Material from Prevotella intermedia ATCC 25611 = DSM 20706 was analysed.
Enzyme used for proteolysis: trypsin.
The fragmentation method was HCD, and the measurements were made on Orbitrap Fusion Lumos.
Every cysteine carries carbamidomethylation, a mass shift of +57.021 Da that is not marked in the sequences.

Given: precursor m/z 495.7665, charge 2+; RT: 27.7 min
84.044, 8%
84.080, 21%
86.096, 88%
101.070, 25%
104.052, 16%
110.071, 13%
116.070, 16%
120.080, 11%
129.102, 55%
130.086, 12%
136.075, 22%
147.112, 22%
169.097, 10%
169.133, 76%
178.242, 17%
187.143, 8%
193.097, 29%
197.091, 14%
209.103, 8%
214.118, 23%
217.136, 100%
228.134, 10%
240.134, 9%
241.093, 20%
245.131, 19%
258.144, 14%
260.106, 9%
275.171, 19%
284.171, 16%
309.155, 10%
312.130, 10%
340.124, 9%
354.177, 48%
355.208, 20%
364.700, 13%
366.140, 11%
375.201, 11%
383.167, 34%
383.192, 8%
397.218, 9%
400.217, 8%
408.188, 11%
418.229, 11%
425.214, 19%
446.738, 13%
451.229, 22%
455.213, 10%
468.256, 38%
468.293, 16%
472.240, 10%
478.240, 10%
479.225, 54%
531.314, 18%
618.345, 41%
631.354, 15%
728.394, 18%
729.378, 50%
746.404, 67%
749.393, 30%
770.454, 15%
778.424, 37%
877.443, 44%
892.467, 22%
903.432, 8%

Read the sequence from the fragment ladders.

The neutral mass calculated from the precursor m/z 495.7665 and charge 2+ is 989.518 Da.

Stepping through the y ions from the C-terminus, beginning from water plus a proton (19.018):
y1 147.112: +128.094 = K
y2 275.171: +128.059 = Q
y3 418.229: +143.058 = E(+14.02)
y4 531.314: +113.085 = L/I
y5 618.345: +87.031 = S
y6 746.404: +128.059 = Q
y7 877.443: +131.039 = M
From the last y ion to the intact peptide (MH+): 113.08 = L/I

Peptide match IMQSLE(+14.02)QK; calc. mass 989.522 Da. Telling L from I takes more than these masses.

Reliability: very likely
Matched peaks: a2 (217.136), imm. L/I (86.096), y6 (746.404), y1-H2O (129.102), y6-NH3 (729.378), y7 (877.443), y5 (618.345), imm. Q (101.070), y1 (147.112), imm. K-NH3 (84.080), y2 (275.171), b2 (245.131), y6-H2O (728.394), y4 (531.314), imm. M (104.052), y2-NH3 (258.144), y6-H2O(2+) (364.700), y1-NH3 (130.086), y3 (418.229), internal-QSLE(+14.02) (472.240), imm. Q-NH3 (84.044), y3-H2O (400.217)